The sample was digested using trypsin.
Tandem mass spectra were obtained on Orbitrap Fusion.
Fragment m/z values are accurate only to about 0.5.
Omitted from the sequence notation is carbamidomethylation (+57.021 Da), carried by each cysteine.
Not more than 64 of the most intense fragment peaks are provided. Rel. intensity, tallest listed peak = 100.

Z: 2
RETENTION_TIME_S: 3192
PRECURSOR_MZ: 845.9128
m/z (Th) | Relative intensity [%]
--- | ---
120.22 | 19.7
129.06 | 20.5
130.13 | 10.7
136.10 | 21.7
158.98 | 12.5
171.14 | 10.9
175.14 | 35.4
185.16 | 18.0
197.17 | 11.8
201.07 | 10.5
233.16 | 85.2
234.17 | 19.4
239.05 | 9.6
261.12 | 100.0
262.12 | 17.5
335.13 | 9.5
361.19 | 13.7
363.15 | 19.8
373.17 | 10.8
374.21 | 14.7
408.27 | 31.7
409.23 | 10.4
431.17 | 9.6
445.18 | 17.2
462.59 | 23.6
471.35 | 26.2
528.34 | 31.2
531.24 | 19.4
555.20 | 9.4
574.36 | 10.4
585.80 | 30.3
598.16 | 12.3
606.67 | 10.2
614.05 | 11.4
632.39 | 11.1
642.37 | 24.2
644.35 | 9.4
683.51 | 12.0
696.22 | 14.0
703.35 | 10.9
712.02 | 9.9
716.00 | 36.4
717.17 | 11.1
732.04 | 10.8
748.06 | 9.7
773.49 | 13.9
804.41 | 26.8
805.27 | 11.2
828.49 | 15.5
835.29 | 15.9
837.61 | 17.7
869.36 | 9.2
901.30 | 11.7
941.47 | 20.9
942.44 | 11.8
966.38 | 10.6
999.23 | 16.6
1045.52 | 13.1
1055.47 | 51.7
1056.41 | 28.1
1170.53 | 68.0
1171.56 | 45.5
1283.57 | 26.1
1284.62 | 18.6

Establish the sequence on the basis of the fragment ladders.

From precursor m/z 845.9128 and charge 2+, the neutral mass comes to 1689.811 Da.

From the C-terminus, the y series, with water plus one proton (19.018) as its origin:
y1 175.14: +156.12 = R
y3 374.21: +199.07 = maybe A + K/Q; order not shown
y4 445.18: +70.97 = A
y5 574.36: +129.18 = E
y6 703.35: +128.99 = E
y7 804.41: +101.06 = T
y8 941.47: +137.06 = H
y? 1055.47: +114.00 = perhaps N, or G + G
y? 1170.53: +115.06 = D
y? 1283.57: +113.04 = L/I
Gap from the last y ion to MH+: 407.25 = an open gap

b series, N-terminal end first, starting from the mass of a proton (1.007):
b2 261.12: +260.11 = maybe E + M, or F + L/I, or L/I + M(+15.99), or P + Y; order not shown
b3 408.27: +147.15 = F

So far the sequence reads [260.11 Da]FLD[114.00 Da]HTEEA[199.07 Da]R, with masses in place of the unread parts. Mass does not tell L from I, so L stands for either.

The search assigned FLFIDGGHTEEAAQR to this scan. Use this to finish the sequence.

FL weighs 260.152, for the gap of 260.11.
GG weighs 114.043, for the gap of 114.00.
AQ weighs 199.096, for the gap of 199.07.
Peptide mass: 1689.811 Da (calculated).

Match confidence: confident
Assigned peaks: 175.14 y1, 233.16 a2, 261.12 b2, 374.21 y3, 408.27 b3, 409.23 b3 isotope, 445.18 y4, 471.35 y8++, 528.34 y10++, 574.36 y5, 585.80 y11++, 642.37 y12++, 703.35 y6, 716.00 y13++, 804.41 y7, 805.27 y7 isotope, 869.36 b8-H2O, 941.47 y8, 942.44 y8 isotope, 1055.47 y10, 1056.41 y10 isotope, 1170.53 y11, 1171.56 y11 isotope, 1283.57 y12, 1284.62 y12 isotope